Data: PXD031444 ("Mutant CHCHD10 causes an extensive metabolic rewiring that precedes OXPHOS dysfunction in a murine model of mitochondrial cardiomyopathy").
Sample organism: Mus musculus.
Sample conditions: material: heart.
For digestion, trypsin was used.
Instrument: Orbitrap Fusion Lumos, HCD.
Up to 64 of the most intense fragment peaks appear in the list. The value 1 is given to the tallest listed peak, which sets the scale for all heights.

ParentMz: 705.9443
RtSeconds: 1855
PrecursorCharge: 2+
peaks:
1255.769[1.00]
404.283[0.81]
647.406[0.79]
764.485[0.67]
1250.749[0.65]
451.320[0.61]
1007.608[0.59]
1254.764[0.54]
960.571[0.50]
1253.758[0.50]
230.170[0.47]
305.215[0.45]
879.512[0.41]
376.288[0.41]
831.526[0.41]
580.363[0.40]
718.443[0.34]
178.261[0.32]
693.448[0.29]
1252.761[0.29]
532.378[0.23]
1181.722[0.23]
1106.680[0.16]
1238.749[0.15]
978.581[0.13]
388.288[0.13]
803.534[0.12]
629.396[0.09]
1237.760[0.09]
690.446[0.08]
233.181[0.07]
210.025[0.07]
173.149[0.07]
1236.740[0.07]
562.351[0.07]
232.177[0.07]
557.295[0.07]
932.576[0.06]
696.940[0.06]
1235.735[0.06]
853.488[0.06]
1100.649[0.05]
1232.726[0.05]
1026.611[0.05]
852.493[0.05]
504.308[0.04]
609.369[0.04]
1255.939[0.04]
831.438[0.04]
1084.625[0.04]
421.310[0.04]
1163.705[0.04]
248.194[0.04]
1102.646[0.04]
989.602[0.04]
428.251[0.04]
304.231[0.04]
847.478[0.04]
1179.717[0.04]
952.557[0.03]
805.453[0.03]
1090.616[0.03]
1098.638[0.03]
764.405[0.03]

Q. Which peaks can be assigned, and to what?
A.
451.320,y1 +K[+304.2071]
580.363,y2 +E
693.448,y3 +L
764.485,y4 +A
879.512,y5 +D
532.378,b2 +VK[+304.2071]
647.406,b3 +D
718.443,b4 +A
831.526,b5 +L
960.571,b6 +E
562.351,y2-H2O
629.396,b3-H2O
690.446,a4
803.534,a5
932.576,a6
696.940,precursor-H2O^2+
305.215,whole tag

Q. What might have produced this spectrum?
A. VK[+304.2071]DALEK[+304.2071]
How sure: confident

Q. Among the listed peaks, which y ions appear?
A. y1, y2, y3, y4 and y5.

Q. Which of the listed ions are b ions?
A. b2, b3, b4, b5 and b6.